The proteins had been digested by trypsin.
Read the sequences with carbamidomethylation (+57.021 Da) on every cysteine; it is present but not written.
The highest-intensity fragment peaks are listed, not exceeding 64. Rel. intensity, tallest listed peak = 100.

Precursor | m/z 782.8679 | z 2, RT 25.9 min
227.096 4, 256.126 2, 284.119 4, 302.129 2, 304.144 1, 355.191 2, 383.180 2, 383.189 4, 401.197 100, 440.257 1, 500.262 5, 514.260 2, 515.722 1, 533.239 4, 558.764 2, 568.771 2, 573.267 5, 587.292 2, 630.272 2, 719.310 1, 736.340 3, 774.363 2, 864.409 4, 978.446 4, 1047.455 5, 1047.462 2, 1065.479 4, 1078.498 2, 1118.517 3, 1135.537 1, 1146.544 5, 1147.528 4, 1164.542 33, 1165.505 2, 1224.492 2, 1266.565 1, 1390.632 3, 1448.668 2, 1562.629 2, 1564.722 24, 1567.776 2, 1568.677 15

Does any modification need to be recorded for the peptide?
The answer is no.

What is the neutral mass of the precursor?
First m/z − 1.00728, then × 2: 1563.721 Da.

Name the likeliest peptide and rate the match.
AKVNCYGANSVPEGV
How sure: very high

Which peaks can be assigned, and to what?
304.144  y3
383.189  y4-18
401.197  y4
500.262  y5
533.239  b10^2+
573.267  b5
587.292  y6
719.310  b6-17
736.340  b6
774.363  p-17^2+
864.409  b8
978.446  b9
1047.462  b10-18
1065.479  b10
1146.544  b11-18
1147.528  b11-17
1164.542  b11
1266.565  y12
1390.632  b13